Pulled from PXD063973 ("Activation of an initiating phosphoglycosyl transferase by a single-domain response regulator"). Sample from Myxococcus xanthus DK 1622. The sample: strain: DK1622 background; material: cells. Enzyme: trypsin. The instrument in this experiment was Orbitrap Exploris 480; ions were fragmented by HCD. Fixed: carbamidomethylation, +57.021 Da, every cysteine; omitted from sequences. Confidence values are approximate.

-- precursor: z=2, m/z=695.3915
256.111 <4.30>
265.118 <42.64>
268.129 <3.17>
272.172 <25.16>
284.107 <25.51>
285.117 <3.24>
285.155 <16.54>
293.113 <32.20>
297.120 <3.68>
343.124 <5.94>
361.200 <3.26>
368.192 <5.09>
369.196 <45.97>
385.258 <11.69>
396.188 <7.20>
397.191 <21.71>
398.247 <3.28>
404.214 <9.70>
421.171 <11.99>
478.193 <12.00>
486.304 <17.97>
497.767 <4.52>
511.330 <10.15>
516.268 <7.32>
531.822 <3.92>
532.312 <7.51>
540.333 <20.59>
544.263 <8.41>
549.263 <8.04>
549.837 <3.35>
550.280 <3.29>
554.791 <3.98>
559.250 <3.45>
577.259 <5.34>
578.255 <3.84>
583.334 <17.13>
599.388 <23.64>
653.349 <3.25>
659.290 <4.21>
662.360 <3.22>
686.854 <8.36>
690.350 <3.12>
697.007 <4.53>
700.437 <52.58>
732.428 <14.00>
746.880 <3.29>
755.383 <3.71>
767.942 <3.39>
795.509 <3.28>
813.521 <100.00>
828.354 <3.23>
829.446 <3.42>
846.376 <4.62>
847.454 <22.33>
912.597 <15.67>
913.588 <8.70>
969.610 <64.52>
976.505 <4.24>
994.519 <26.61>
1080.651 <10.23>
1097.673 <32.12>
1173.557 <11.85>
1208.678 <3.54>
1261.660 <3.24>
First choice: YEQGVLTLTLPR (99%)
Chemical formula: C63H104N16O19; Precursor mass error: +1.5 ppm; Bond coverage: 9 of 11; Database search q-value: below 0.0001; Order not shown by the fragments: Y1-E2, P11-R12
Peak assignments: {"y2": 272.172, "y3": 385.258, "y4": 486.304, "y5": 599.388, "y6": 700.437, "y7": 813.521, "y8": 912.597, "y9": 969.610, "y10": 1097.673, "b2": 293.113, "b3": 421.171, "b4": 478.193, "b5": 577.259, "b6": 690.350, "y7-18": 795.509, "y10-17": 1080.651, "y10-18^2": 540.333, "b5-18": 559.250, "a2": 265.118, "a5": 549.263, "internal QGV": 285.155}